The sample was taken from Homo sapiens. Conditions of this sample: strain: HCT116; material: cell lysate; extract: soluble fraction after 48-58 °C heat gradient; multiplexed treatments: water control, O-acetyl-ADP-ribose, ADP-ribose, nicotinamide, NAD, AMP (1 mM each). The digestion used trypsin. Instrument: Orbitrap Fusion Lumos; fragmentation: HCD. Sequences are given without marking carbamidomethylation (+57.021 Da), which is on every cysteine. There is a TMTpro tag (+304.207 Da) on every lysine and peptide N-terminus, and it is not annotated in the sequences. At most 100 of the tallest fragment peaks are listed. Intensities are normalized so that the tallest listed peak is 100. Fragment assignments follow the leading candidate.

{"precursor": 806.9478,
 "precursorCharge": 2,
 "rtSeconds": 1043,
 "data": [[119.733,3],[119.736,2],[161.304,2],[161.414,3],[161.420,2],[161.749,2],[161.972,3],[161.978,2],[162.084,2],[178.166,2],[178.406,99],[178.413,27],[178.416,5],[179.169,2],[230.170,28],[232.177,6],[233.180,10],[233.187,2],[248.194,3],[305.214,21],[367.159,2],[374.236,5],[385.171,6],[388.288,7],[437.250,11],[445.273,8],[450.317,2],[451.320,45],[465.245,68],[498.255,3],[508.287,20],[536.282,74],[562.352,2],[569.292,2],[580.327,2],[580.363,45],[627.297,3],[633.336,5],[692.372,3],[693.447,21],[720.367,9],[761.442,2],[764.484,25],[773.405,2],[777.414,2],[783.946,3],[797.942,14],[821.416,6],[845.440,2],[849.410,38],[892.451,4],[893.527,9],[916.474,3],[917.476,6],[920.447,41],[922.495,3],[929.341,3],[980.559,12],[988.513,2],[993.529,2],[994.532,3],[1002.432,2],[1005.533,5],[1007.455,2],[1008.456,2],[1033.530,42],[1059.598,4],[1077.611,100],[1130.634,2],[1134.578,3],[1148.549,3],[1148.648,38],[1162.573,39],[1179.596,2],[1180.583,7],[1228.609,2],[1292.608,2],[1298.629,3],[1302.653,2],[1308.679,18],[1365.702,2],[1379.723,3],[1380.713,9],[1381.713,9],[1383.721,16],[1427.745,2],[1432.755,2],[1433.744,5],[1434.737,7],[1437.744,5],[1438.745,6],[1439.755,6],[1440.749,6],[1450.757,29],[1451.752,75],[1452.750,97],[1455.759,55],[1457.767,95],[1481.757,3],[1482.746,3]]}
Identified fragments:
- 451.32: y1 +K
- 580.36: y2 +E
- 693.45: y3 +I
- 764.48: y4 +A
- 893.53: y5 +E
- 980.56: y6 +S
- 1077.61: y7 +P
- 1148.65: y8 +A
- 465.25: b1 +C
- 536.28: b2 +A
- 633.34: b3 +P
- 720.37: b4 +S
- 849.41: b5 +E
- 920.45: b6 +A
- 1033.53: b7 +I
- 1162.57: b8 +E
- 562.35: y2-H2O
- 374.24: y4-NH3++
- 1059.60: y7-H2O
- 1130.63: y8-H2O
- 437.25: a1
- 508.29: a2
- 692.37: a4
- 821.42: a5
- 892.45: a6
- 1005.53: a7
- 1134.58: a8
- 797.94: precursor-H2O++
- 385.17: int. APSE
- 498.26: int. PSEAI
- 627.30: int. PSEAIE
- 305.21: tag ion
Hits: {"CAPSEAIEK": "confident, 99%"}
Molecular formula: C57[13C]14H119N13[15N]4O22S
Calculated mass: 1611.8787 Da
Precursor mass error: +1.4 ppm
Explained intensity: 49%
Observed mass: 1611.881 Da
Specificity: one end was not made by the enzyme
Residues the ladder does not order: none